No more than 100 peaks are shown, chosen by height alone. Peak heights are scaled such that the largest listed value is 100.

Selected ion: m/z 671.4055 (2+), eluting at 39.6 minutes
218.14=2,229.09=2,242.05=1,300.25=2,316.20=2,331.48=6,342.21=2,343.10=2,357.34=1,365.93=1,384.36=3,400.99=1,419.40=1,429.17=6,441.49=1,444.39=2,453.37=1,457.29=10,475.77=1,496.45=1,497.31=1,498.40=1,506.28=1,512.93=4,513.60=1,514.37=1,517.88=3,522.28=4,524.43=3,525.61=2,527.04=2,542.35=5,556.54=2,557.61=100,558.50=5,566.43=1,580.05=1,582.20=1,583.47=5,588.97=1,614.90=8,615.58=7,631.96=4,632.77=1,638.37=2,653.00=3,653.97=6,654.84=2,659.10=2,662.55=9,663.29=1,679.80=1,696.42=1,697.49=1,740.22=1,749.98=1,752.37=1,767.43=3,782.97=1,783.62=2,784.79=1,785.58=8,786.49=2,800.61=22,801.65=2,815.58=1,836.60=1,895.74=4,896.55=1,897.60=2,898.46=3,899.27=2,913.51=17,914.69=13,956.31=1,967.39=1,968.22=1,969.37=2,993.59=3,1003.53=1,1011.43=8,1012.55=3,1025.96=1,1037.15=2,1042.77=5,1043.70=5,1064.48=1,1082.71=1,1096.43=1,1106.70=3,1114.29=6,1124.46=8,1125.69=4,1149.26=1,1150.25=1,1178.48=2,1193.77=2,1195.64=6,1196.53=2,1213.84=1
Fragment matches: 218.14 y2, 331.48 y3, 444.39 y4, 800.61 y7, 913.51 y8, 457.29 y8 2+, 1042.77 y9, 614.90 y11 2+, 229.09 b2, 300.25 b3, 429.17 b4, 542.35 b5, 785.58 b7, 898.46 b8, 1124.46 b10, 1195.64 b11, 783.62 y7-NH3, 895.74 y8-H2O, 524.43 b5-H2O, 767.43 b7-H2O, 993.59 b9-H2O, 1106.70 b10-H2O, 557.61 y5 or y10 2+, 662.55 precursor-H2O 2+, 784.79 y7-NH3 M+1, 786.49 b7 M+1, 801.65 y7 M+1, 896.55 y8-H2O M+1, 899.27 b8 M+1, 1196.53 b11 M+1
Assignment: LDAELKDLLLAK [99%]
PTMs: none | Monoisotopic mass: 1340.7915 Da | Precursor mass error: +3.7 ppm | Intensity explained: 62% | Bonds covered: 10 of 11 | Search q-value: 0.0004 | Taxon: Acetobacterium wieringae | Neutral mass: 1340.796 Da

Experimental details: The study covers Acetobacterium wieringae and Anaerotignum neopropionicum DSM 3847. Experimental condition: strain: Acetobacterium wieringae strain JM + Anaerotignum neopropionicum DSM 3847; material: cell pellet; treatment: carbon monoxide with 20 mM acetate; medium: basal medium with 1 mM formate, 0.1 g/L yeast extract, 20 mM acetate, CO/N2/CO2 (50:30:20) headspace; time: day 15; extract: SDS lysate, in-gel trypsin digest; fraction: gel slice 2. Digest: trypsin. Run on LTQ Orbitrap, fragmented with CID. Fragment m/z values are accurate only to about 0.5.